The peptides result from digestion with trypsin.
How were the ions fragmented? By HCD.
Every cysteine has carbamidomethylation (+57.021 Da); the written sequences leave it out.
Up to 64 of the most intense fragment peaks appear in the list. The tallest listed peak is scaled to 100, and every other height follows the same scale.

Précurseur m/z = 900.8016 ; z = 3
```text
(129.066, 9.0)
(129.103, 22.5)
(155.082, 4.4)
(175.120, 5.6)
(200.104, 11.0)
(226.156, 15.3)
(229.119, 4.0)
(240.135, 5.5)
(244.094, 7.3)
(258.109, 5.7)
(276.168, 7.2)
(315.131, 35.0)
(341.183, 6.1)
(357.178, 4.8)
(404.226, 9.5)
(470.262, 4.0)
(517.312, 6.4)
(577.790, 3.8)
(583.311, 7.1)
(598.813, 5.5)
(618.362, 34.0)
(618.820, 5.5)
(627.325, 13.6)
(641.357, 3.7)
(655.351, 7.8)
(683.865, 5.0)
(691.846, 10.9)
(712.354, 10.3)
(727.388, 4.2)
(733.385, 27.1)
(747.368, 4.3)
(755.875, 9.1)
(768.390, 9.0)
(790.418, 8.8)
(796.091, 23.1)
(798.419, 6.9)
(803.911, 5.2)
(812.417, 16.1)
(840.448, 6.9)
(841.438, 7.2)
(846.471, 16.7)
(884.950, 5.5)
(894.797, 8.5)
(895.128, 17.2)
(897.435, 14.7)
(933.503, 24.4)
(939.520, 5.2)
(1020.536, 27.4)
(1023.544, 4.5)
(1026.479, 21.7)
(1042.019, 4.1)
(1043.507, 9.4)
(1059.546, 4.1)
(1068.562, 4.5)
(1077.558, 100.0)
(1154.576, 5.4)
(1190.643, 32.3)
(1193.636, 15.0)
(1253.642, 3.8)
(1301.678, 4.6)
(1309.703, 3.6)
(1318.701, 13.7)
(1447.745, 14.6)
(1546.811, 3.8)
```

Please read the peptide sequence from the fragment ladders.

Neutral precursor mass: 2699.383 Da, from m/z 900.8016 at charge 3+.

The y ions, taken from the C-terminus, build up from water plus a proton (19.018):
y1 175.120: +156.102 = R
y2 276.168: +101.048 = T
y3 404.226: +128.058 = Q
y4 517.312: +113.086 = L/I
y5 618.362: +101.050 = T
y6 733.385: +115.023 = D
y7 846.471: +113.086 = L/I
y8 933.503: +87.032 = S
y9 1020.536: +87.033 = S
y10 1077.558: +57.022 = G
y11 1190.643: +113.085 = L/I
y12 1318.701: +128.058 = Q
y13 1447.745: +129.044 = E
y14 1546.811: +99.066 = V
Remainder from the last y ion to MH+: 1153.58 = a stretch that the mass alone does not identify

b series from the N-terminal end, starting value H+ (1.007):
b? 129.066: +128.059 = maybe Q, or A + G; order not shown
b? 200.104: +71.038 = A
b? 315.131: +115.027 = D
b? 768.390: +453.259 = a stretch that the mass alone does not identify
b? 897.435: +129.045 = E
b? 1026.479: +129.044 = E
b? 1154.576: +128.097 = K
b? 1253.642: +99.066 = V

That gives <128.059>AD<453.259>EEKVEQLGSSLDTLQTR; these steps do not settle the rest. I and L are not distinguished.

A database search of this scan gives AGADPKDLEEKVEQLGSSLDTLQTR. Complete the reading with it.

The gap of 128.059 is AG, calculated 128.059.
The gap of 453.259 is PKDL, calculated 453.259.
Whole peptide: calculated 2699.361 Da, measured 2699.383.

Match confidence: 99%
Fragment matches: 129.066 is b2, 175.120 is y1, 200.104 is b3, 226.156 is internal PK, 229.119 is internal DL, 244.094 is internal GAD, 258.109 is internal EQ, 276.168 is y2, 315.131 is b4, 341.183 is internal DPK, 357.178 is internal VEQ, 404.226 is y3, 470.262 is internal VEQL, 517.312 is y4, 577.790 is b11^2+, 583.311 is internal PKDLE, 618.362 is y5, 627.325 is b12^2+, 691.846 is b13^2+, 712.354 is internal PKDLEE, 733.385 is y6, 747.368 is b14-NH3^2+, 755.875 is b14^2+, 768.390 is b8, 803.911 is b15-NH3^2+, 812.417 is b15^2+, 846.471 is y7, 894.797 is precursor-H2O^3+, 895.128 is precursor-NH3^3+, 897.435 is b9, 933.503 is y8, 1020.536 is y9, 1023.544 is y18^2+, 1026.479 is b10, 1042.019 is b20^2+, 1059.546 is y10-H2O, 1077.558 is y10, 1154.576 is b11, 1190.643 is y11, 1193.636 is y21^2+, 1253.642 is b12, 1301.678 is y12-NH3, 1318.701 is y12, 1447.745 is y13, 1546.811 is y14